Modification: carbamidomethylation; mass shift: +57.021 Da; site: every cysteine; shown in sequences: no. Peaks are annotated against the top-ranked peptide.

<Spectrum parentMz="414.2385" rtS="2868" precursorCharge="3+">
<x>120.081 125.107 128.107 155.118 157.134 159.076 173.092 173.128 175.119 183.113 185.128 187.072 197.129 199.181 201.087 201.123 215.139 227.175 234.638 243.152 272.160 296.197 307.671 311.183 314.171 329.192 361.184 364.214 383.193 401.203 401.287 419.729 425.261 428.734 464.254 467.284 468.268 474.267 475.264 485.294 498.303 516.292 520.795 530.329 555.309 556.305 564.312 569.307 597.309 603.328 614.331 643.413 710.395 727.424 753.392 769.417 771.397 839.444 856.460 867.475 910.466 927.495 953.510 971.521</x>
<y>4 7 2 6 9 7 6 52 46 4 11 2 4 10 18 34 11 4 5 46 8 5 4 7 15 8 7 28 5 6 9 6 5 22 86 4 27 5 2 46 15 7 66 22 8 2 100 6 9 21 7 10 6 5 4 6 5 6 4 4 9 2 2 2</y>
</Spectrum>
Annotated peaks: 175.119 [y1 +R], 485.294 [y4 +PGR], 243.152 [y4(2+)], 614.331 [y5 +E], 307.671 [y5(2+)], 727.424 [y6 +L], 364.214 [y6(2+)], 856.460 [y7 +E], 428.734 [y7(2+)], 927.495 [y8 +A], 464.254 [y8(2+)], 520.795 [y9(2+) +I], 564.312 [y10(2+) +S], 201.123 [b2 +LS], 467.284 [y4-H2O], 468.268 [y4-NH3], 234.638 [y4-NH3(2+)], 597.309 [y5-NH3], 710.395 [y6-NH3], 839.444 [y7-NH3], 419.729 [y7-H2O(2+)], 555.309 [y10-H2O(2+)], 183.113 [b2-H2O], 296.197 [b3-H2O], 173.128 [a2], 157.134 [internal IA-CO], 173.092 [internal AE-CO], 185.128 [internal IA], 201.087 [internal AE], 272.160 [internal SIA], 311.183 [internal PGR], 314.171 [internal IAE], 401.203 [internal SIAE]
ID: LSIAELEPGRR - 0.99
Chemical formula: C53H93N17O17; Share of listed intensity explained: 77%; Bond coverage: 8 of 10

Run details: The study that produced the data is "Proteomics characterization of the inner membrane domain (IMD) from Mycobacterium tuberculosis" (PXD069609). Biological source: Mycobacterium tuberculosis TBR27. Recorded for this sample: material: inner membrane domain fraction; medium: Middlebrook 7H9 with OADC. Proteolytic enzyme: trypsin. Spectra were acquired on Q Exactive.